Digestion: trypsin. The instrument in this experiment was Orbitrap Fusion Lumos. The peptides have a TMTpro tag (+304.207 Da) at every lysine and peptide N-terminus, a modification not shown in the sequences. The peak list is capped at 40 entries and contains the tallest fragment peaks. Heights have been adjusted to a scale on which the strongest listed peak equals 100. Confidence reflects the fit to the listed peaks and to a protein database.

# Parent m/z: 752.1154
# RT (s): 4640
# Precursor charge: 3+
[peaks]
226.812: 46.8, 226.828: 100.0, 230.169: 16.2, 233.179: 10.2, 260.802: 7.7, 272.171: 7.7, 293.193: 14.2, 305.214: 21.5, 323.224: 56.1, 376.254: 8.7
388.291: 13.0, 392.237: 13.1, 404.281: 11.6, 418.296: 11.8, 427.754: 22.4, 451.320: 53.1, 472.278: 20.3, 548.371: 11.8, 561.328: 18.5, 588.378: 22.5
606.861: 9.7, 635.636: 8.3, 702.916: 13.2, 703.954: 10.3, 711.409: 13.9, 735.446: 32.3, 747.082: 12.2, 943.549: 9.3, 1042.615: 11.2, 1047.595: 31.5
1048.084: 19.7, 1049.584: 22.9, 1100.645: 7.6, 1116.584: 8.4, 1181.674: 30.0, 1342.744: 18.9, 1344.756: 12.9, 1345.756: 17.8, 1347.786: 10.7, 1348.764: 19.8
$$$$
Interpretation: AGGAPTLAVGIAHVFHK
Match confidence: very likely
Modifications: only the fixed ones
Calculated mass: 2253.3243 Da
Bonds covered: 7 of 16
Precursor neutral mass: 2253.324 Da
Assigned peaks: [(451.320, "y1"), (588.378, "y2"), (735.446, "y3"), (606.861, "y8++"), (376.254, "b1"), (561.328, "b4"), (943.549, "b8"), (1042.615, "b9"), (472.278, "b3-H2O"), (305.214, "intact tag")]